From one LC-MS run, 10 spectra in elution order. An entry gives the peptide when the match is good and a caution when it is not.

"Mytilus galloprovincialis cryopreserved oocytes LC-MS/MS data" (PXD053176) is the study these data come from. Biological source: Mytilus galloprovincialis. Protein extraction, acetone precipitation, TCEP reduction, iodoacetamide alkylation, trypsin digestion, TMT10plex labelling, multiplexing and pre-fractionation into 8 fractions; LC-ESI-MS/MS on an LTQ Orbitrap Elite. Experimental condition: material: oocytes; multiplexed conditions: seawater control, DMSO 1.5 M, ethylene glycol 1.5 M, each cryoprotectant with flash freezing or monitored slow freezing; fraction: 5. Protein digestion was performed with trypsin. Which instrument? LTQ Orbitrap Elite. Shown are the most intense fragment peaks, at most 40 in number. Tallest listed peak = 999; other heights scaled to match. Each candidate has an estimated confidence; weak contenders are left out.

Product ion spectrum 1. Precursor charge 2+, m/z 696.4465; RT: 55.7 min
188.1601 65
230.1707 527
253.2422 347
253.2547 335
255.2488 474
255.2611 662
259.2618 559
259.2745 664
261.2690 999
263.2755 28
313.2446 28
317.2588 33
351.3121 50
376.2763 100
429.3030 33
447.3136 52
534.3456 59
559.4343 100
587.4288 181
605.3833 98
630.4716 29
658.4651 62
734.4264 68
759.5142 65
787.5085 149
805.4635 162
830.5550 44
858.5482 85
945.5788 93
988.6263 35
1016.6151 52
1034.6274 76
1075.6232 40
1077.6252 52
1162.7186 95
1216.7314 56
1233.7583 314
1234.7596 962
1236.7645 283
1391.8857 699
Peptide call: (+229.16)-K(+229.16)AEASAK(+229.16)
Estimated probability: 99%
PTMs: a TMT 6/10/11-plex tag on the N-terminus, a TMT 6/10/11-plex tag on K1 and a TMT 6/10/11-plex tag on K7
Chemical formula: C53[13C]12H113N12[15N]3O17
Theoretical neutral mass: 1390.8752 Da
Error: +2.3 ppm
Neutral mass: 1390.878 Da
Interpreted peaks:
376.28,y1
447.31,y2
534.35,y3
605.38,y4
734.43,y5
805.46,y6
587.43,b1
658.47,b2
787.51,b3
858.55,b4
945.58,b5
1016.62,b6
429.30,y2-H2O
559.43,a1
630.47,a2
759.51,a3
830.56,a4
988.63,a6
1391.89,p
230.17,intact tag

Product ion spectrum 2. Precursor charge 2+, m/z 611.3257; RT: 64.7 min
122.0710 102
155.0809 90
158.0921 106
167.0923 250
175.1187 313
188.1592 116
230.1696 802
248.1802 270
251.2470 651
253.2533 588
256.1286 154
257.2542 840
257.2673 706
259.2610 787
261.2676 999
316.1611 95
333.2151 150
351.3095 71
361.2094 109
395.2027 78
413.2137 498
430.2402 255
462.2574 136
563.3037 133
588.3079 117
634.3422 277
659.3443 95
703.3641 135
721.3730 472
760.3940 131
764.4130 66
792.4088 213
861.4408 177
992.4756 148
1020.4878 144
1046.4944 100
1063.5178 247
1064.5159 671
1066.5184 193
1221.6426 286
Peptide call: (+229.16)-MTTASAPGTR
Estimated probability: 99%
PTMs: a TMT 6/10/11-plex tag on the N-terminus
Chemical formula: C47[13C]4H89N14[15N]O17S
Theoretical neutral mass: 1220.6386 Da
Error: -1.4 ppm
Neutral mass: 1220.637 Da
Interpreted peaks:
175.12,y1
430.24,y4
588.31,y6
659.34,y7
760.39,y8
861.44,y9
361.21,b1
462.26,b2
563.30,b3
634.34,b4
721.37,b5
792.41,b6
158.09,y1-NH3
316.16,y3-NH3
413.21,y4-NH3
703.36,b5-H2O
333.22,a1
764.41,a6
1221.64,p
256.13,internal-SAP
230.17,intact tag

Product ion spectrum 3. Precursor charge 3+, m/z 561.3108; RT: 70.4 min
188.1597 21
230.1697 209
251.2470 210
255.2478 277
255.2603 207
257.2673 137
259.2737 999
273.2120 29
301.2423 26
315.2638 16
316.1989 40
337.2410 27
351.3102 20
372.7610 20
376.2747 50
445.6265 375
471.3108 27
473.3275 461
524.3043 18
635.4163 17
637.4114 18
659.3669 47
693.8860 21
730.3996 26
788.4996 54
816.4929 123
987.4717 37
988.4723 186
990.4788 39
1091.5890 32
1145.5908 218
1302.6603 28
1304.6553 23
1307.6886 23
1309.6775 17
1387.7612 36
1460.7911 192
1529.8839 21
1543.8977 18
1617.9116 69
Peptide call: (+229.16)-GGK(+229.16)DMM(+15.99)DPK(+229.16)
Estimated probability: 55%
Other possibilities: (+229.16)-GGK(+229.16)DM(+15.99)MDPK(+229.16) 35%
The doubt is over which residue is modified.
Neutral mass: 1680.911 Da
Interpreted peaks, taking the likeliest candidate:
376.27,y1
473.33,y2
816.49,b4
788.50,a4
230.17,intact tag

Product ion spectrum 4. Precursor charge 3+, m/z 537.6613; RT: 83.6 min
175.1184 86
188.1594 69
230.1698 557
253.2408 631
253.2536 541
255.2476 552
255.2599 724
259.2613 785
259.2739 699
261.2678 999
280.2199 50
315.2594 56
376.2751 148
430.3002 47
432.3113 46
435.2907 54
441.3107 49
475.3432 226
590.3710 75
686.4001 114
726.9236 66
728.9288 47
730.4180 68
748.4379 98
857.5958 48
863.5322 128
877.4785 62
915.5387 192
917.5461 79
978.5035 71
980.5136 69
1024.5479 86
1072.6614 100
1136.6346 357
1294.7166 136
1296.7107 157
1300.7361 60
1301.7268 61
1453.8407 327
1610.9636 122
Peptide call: (+229.16)-K(+229.16)FESADVK(+229.16)
Estimated probability: 90%
PTMs: a TMT 6/10/11-plex tag on the N-terminus, a TMT 6/10/11-plex tag on K1 and a TMT 6/10/11-plex tag on K8
Chemical formula: C65[13C]12H126N13[15N]3O20
Theoretical neutral mass: 1609.9648 Da
Error: -1.7 ppm
Neutral mass: 1609.962 Da
Interpreted peaks:
376.28,y1
475.34,y2
590.37,y3
748.44,y5
877.48,y6
1024.55,y7
863.53,b3
1136.63,b6
1610.96,p
230.17,intact tag

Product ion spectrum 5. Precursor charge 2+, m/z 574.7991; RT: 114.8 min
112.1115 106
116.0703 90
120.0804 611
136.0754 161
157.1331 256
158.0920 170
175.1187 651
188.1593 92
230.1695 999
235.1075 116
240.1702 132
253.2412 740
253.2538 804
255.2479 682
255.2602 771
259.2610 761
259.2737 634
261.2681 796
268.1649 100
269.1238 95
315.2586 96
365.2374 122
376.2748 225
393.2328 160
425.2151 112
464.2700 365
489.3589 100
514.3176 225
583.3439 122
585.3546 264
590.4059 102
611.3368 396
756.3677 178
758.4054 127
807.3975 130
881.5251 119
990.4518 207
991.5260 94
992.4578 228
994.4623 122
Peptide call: (+229.16)-YAFFSER
Estimated probability: 98%
PTMs: a TMT 6/10/11-plex tag on the N-terminus
Chemical formula: C52[13C]4H78N11[15N]O14
Theoretical neutral mass: 1147.5865 Da
Error: -2.5 ppm
Neutral mass: 1147.584 Da
Interpreted peaks:
175.12,y1
756.37,y6
393.23,b1
464.27,b2
611.34,b3
758.41,b4
158.09,y1-NH3
365.24,a1
583.34,a3
120.08,F immonium
136.08,Y immonium
230.17,intact tag

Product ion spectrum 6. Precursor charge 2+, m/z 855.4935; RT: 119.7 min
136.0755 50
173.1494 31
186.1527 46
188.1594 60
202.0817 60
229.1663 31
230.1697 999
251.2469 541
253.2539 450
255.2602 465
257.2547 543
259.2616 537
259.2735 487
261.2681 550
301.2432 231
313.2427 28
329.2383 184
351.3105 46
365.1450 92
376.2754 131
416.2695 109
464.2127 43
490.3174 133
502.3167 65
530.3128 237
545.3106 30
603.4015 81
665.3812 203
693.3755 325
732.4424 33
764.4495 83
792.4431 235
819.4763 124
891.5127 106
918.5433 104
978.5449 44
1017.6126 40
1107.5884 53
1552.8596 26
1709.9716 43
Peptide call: (+229.16)-VSNYVVSEINK(+229.16)
Estimated probability: 99%
PTMs: a TMT 6/10/11-plex tag on the N-terminus and a TMT 6/10/11-plex tag on K11
Chemical formula: C71[13C]8H130N16[15N]2O23
Theoretical neutral mass: 1708.9765 Da
Error: -2.4 ppm
Neutral mass: 1708.972 Da
Interpreted peaks:
376.28,y1
490.32,y2
603.40,y3
732.44,y4
819.48,y5
918.54,y6
1017.61,y7
329.24,b1
416.27,b2
530.31,b3
693.38,b4
792.44,b5
891.51,b6
978.54,b7
1107.59,b8
301.24,a1
502.32,a3
665.38,a4
764.45,a5
1709.97,p
365.15,internal-SNY
464.21,internal-SNYV
136.08,Y immonium
230.17,intact tag

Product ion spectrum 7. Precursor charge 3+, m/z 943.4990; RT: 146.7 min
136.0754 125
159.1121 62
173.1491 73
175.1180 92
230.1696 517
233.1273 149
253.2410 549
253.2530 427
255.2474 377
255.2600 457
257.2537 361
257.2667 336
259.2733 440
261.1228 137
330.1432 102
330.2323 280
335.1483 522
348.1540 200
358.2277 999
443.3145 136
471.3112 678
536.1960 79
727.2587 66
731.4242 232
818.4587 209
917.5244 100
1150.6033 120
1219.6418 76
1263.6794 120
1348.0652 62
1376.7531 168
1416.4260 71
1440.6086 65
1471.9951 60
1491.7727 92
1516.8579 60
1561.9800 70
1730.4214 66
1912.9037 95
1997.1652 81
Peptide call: (+229.16)-QIPYSVQEYDLLLTEK(+229.16)DC(+57.02)R
Estimated probability: 99%
PTMs: a TMT 6/10/11-plex tag on the N-terminus, a TMT 6/10/11-plex tag on K16 and carbamidomethylation on C18
Chemical formula: C120[13C]8H204N28[15N]2O39S
Theoretical neutral mass: 2827.4832 Da
Error: -2.8 ppm
Neutral mass: 2827.475 Da
Interpreted peaks:
175.12,y1
335.15,y2
1150.60,y7
1263.68,y8
358.23,b1
471.31,b2
731.42,b4
818.46,b5
917.52,b6
330.23,a1
443.31,a2
233.13,internal-PY-CO
261.12,internal-PY
330.14,internal-PYS-H2O
348.15,internal-PYS
536.20,internal-QEYD
136.08,Y immonium
230.17,intact tag

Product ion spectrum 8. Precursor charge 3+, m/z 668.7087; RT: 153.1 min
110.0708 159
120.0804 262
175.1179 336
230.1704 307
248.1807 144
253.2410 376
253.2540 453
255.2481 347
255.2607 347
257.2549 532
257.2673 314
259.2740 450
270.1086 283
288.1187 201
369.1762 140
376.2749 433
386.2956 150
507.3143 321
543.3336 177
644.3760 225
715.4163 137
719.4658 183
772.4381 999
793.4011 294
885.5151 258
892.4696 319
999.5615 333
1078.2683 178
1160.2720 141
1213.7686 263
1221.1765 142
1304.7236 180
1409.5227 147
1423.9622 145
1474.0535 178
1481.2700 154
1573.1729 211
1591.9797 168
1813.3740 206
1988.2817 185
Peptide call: (+229.16)-ALETAGLNIVSITDTTR
Estimated probability: 99%
PTMs: a TMT 6/10/11-plex tag on the N-terminus
Chemical formula: C83[13C]4H151N22[15N]O30
Theoretical neutral mass: 2003.1102 Da
Error: -2.9 ppm
Neutral mass: 2003.104 Da
Interpreted peaks:
175.12,y1
793.40,y7
892.47,y8
543.33,b3
644.38,b4
715.42,b5
772.44,b6
885.52,b7
999.56,b8
386.30,a2
230.17,intact tag

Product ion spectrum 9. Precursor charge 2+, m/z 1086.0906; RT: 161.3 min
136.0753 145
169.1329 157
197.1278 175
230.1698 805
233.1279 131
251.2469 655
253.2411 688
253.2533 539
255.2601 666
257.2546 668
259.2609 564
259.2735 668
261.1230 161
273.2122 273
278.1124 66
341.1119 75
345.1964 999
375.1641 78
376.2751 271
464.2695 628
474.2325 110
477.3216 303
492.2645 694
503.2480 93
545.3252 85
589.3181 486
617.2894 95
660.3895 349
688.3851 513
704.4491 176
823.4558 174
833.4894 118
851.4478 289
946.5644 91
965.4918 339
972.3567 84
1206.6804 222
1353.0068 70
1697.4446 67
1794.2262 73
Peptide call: (+229.16)-DFPVYNPYLENITK(+229.16)
Estimated probability: 99%
PTMs: a TMT 6/10/11-plex tag on the N-terminus and a TMT 6/10/11-plex tag on K14
Chemical formula: C97[13C]8H157N19[15N]2O28
Theoretical neutral mass: 2170.1716 Da
Error: -2.3 ppm
Neutral mass: 2170.167 Da
Interpreted peaks:
376.28,y1
477.32,y2
704.45,y4
833.49,y5
1206.68,y8
345.20,b1
492.26,b2
589.32,b3
688.39,b4
851.45,b5
965.49,b6
464.27,a2
660.39,a4
823.46,a5
169.13,internal-PV-CO
197.13,internal-PV
233.13,internal-PY-CO
261.12,internal-PY
278.11,internal-YN
375.16,internal-YNP
474.23,internal-PVYN
503.25,internal-PYLE
617.29,internal-PYLEN
136.08,Y immonium
230.17,intact tag

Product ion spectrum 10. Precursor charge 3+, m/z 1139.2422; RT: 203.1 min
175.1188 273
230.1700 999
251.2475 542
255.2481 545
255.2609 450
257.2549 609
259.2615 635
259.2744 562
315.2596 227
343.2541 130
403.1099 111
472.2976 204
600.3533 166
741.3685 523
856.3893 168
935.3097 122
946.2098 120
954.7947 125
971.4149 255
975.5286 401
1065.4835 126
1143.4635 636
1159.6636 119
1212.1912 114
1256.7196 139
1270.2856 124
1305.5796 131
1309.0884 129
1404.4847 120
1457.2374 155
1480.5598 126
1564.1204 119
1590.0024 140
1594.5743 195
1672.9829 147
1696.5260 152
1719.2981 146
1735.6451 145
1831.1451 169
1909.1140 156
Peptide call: (+229.16)-LEQIFDK(+229.16)LDQLDQLDGDDDQYFQR
Estimated probability: 90%
PTMs: a TMT 6/10/11-plex tag on the N-terminus and a TMT 6/10/11-plex tag on K7
Chemical formula: C145[13C]8H233N35[15N]2O51
Theoretical neutral mass: 3414.6985 Da
Error: +1.8 ppm
Neutral mass: 3414.705 Da
Interpreted peaks:
175.12,y1
741.37,y5
856.39,y6
971.41,y7
1143.46,y9
343.25,b1
472.30,b2
600.35,b3
975.53,b6
315.26,a1
403.11,internal-DGDD
230.17,intact tag